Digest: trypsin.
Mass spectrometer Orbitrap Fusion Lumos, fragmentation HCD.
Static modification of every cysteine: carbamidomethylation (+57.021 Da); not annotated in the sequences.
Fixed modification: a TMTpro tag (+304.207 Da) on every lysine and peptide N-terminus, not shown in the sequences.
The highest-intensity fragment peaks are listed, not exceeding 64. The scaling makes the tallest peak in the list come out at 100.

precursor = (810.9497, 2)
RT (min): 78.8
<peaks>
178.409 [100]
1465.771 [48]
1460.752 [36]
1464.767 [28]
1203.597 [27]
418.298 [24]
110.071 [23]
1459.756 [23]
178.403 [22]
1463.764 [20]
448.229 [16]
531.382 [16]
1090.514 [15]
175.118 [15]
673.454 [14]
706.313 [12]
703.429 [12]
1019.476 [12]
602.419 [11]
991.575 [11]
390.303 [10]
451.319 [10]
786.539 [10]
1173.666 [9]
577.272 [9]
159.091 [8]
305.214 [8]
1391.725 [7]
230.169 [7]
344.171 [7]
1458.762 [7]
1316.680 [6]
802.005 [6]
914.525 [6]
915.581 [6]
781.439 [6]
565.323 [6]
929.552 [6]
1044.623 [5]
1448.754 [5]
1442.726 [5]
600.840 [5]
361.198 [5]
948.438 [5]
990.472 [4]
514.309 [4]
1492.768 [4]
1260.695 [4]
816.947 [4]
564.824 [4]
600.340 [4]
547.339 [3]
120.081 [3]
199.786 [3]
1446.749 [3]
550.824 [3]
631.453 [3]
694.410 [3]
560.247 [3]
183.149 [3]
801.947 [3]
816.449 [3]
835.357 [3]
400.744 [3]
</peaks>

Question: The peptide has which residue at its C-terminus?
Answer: Arginine, written R.

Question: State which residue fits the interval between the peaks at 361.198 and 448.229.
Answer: Observed 87.031, residue mass 87.032, matched to serine (S).

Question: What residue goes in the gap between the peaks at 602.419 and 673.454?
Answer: Gap: 71.035 | Match: alanine (A) | Residue mass: 71.037

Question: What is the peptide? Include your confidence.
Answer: LLAALEEESWR (99%)

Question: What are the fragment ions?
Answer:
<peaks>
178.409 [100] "n/a"
1465.771 [48] "n/a"
1460.752 [36] "n/a"
1464.767 [28] "n/a"
1203.597 [27] "y10"
418.298 [24] "b1"
110.071 [23] "n/a"
1459.756 [23] "n/a"
178.403 [22] "n/a"
1463.764 [20] "n/a"
448.229 [16] "y3"
531.382 [16] "b2"
1090.514 [15] "y9"
175.118 [15] "y1"
673.454 [14] "b4"
706.313 [12] "y5"
703.429 [12] "n/a"
1019.476 [12] "y8"
602.419 [11] "b3"
991.575 [11] "n/a"
390.303 [10] "a1"
451.319 [10] "n/a"
786.539 [10] "b5"
1173.666 [9] "b8"
577.272 [9] "y4"
159.091 [8] "immonium W"
305.214 [8] "intact tag"
1391.725 [7] "n/a"
230.169 [7] "n/a"
344.171 [7] "y2-NH3"
1458.762 [7] "n/a"
1316.680 [6] "n/a"
802.005 [6] "n/a"
914.525 [6] "n/a"
915.581 [6] "b6"
781.439 [6] "n/a"
565.323 [6] "n/a"
929.552 [6] "n/a"
1044.623 [5] "b7"
1448.754 [5] "n/a"
1442.726 [5] "n/a"
600.840 [5] "n/a"
361.198 [5] "y2"
948.438 [5] "y7"
990.472 [4] "n/a"
514.309 [4] "n/a"
1492.768 [4] "n/a"
1260.695 [4] "b9"
816.947 [4] "n/a"
564.824 [4] "n/a"
600.340 [4] "n/a"
547.339 [3] "n/a"
120.081 [3] "n/a"
199.786 [3] "n/a"
1446.749 [3] "n/a"
550.824 [3] "n/a"
631.453 [3] "n/a"
694.410 [3] "n/a"
560.247 [3] "y4-NH3"
183.149 [3] "n/a"
801.947 [3] "precursor-H2O++"
816.449 [3] "n/a"
835.357 [3] "y6"
400.744 [3] "n/a"
</peaks>

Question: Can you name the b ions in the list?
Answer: b1, b2, b3, b4, b5, b6, b7, b8 and b9.

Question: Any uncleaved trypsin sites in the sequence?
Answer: It has none.

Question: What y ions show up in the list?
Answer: y1, y2, y3, y4, y5, y6, y7, y8, y9 and y10.

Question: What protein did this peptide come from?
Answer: Stalled ribosome sensor GCN1 (GCN1, Q92616), residues 1502 to 1512.